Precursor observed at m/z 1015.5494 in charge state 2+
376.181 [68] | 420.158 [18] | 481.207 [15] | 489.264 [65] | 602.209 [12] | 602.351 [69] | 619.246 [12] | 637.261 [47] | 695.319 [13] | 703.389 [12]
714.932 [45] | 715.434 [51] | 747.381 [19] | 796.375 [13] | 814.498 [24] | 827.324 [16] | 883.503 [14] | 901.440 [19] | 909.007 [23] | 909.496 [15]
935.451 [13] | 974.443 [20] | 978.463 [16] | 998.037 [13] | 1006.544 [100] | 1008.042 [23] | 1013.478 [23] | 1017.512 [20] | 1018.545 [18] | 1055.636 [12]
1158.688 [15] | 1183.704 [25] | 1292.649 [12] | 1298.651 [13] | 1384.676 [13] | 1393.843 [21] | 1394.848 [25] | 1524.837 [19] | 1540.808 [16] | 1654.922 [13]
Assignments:
y4 376.181
y5 +I 489.264
y6 +I 602.351
y7 +L 715.434
y8 +V 814.498
y10 +QL 1055.636
y11 +Q 1183.704
y13 +PL 1393.843
b6 637.261
b15 1654.922
b6-H2O 619.246
b12-NH3 1298.651
parent-H2O 2+ 1006.544
y13 M+1 1394.848
Plausible peptides:
1. QSYGSNPLQQLVLIIGDGK (confidence 90%)
Modified residues: none
Elemental formula: C90H148N24O29
Mass error: -0.1 ppm
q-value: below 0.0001
Order taken from the database: Q1-N6, P7-L8, Q10-L11, G16-K19

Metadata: The sample is from Arabidopsis thaliana. Sample conditions: extract: IgG bead affinity purification, in-gel tryptic digest. Digestion of the proteins employed trypsin. Measured on maXis.